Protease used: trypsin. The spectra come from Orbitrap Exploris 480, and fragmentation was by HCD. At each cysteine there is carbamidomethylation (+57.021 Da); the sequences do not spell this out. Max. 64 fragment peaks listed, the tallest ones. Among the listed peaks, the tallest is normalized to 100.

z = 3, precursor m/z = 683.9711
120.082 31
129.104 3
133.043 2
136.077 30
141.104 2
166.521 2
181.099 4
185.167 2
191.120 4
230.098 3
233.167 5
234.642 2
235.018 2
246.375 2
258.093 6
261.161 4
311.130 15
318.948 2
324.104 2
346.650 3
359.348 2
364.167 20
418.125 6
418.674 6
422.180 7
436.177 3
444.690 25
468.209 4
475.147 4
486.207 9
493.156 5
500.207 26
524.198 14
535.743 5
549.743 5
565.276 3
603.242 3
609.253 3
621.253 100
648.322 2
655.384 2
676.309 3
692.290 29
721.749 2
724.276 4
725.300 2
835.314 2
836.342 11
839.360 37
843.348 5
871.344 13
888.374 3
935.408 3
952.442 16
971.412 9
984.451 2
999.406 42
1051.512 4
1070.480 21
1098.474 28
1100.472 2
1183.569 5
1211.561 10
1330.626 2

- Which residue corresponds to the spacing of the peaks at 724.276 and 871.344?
  Gap 147.068: phenylalanine (F), residue mass 147.068.

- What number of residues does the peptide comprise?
  The peptide is 16 residues long.

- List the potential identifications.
  YCERDFQVLFAPCCGK
Estimated confidence: almost certain, 99%
Other candidates: none close

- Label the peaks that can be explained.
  [(120.082, "imm. F"), (129.104, "y1-H2O"), (133.043, "imm. C(cam)"), (136.077, "imm. Y"), (230.098, "int PC-CO"), (233.167, "int LF-CO"), (258.093, "int PC"), (261.161, "int LF"), (311.130, "y5++"), (324.104, "b2"), (346.650, "y6++"), (364.167, "y3"), (418.125, "int PCC"), (436.177, "b6++"), (468.209, "y8-NH3++"), (475.147, "int PCCG"), (500.207, "b7++"), (524.198, "y4"), (549.743, "b8++"), (609.253, "b4"), (621.253, "y5"), (692.290, "y6"), (724.276, "b5"), (839.360, "y7"), (843.348, "a6"), (871.344, "b6"), (952.442, "y8"), (971.412, "a7"), (999.406, "b7"), (1051.512, "y9"), (1070.480, "a8"), (1098.474, "b8"), (1183.569, "a9"), (1211.561, "b9")]

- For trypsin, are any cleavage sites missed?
  Cleavage was missed after R4, for a total of 1.

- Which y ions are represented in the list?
  y3, y4, y5, y6, y7, y8 and y9.

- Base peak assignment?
  Ion: y5. m/z: 621.253. Corresponds to the last 5 residues (PCCGK), charge 1+.

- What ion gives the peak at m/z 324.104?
  What appears at m/z 324.104 is b2, namely the first 2 residues (YC), charge 1+.